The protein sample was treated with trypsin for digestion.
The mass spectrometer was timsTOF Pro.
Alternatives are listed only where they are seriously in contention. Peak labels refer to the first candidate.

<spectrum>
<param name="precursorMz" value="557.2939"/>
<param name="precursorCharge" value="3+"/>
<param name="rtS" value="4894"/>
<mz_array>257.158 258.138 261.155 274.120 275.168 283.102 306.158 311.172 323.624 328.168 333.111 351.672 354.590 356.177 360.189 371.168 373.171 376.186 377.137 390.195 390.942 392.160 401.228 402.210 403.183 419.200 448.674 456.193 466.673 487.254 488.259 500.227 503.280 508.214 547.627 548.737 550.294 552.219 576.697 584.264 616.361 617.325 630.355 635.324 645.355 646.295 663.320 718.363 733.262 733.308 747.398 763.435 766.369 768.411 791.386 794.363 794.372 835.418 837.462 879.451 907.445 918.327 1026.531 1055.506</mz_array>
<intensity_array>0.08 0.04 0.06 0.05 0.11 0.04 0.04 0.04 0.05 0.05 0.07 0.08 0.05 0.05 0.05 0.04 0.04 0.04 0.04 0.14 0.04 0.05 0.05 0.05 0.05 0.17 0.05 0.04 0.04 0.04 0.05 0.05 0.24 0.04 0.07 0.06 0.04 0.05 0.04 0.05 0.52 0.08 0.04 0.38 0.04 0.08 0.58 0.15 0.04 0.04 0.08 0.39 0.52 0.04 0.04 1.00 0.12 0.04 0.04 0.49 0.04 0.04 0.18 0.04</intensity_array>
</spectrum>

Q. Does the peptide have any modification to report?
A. Negative.

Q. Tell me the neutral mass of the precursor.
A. Subtract 1.00728 from the m/z and multiply the result by 3: 1668.860 Da.

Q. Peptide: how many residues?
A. The peptide is 13 residues long.

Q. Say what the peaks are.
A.
mz,ion
794.363,b6
663.320,b5
616.361,y5
766.369,a6
879.451,a7
763.435,y6
635.324,a5
503.280,y4
419.200,b3
390.195,y3
275.168,y2
646.295,b5-NH3
257.158,y2-H2O
401.228,internal RPF
907.445,b7
373.171,y3-NH3

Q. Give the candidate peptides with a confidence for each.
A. FDRPFMIFIIDQK
Match probability: 0.99

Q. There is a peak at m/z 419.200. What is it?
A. m/z 419.200, ion b3, the first 3 residues (FDR), charge 1+.

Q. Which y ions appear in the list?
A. y2, y3, y4, y5 and y6.

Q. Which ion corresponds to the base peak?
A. For m/z 794.363, the assignment is b6: the first 6 residues (FDRPFM), charge 1+.

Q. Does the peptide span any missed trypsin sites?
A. No, none.